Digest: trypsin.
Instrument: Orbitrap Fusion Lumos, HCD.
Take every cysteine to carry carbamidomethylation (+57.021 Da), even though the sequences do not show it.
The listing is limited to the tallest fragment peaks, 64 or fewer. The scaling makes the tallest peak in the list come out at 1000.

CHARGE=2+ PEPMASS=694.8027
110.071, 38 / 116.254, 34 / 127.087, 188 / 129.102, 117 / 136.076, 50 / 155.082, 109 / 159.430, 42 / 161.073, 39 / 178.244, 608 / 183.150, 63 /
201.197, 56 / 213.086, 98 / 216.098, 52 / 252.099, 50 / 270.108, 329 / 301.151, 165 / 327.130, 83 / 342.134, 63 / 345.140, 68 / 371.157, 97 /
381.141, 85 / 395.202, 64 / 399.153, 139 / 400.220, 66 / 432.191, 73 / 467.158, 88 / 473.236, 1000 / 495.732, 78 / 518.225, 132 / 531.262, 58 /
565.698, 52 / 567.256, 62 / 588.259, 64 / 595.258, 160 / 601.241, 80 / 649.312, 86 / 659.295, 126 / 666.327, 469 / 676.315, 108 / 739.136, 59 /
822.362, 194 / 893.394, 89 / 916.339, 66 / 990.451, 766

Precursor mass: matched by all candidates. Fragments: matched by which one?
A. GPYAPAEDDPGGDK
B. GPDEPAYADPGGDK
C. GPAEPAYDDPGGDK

Best fit: B

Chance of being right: 0.99
Fragment assignments:
a2: 127.09
y1-H2O: 129.10
immonium Y: 136.08
b2: 155.08
internal PD: 213.09
b3-H2O: 252.10
b3: 270.11
y3-H2O: 301.15
internal DPGG: 327.13
a4: 371.16
b4-H2O: 381.14
b4: 399.15
y5: 473.24
y10²⁺: 495.73
internal PAYAD: 518.23
y6: 588.26
y7: 659.30
y8: 822.36
y9: 893.39
y10: 990.45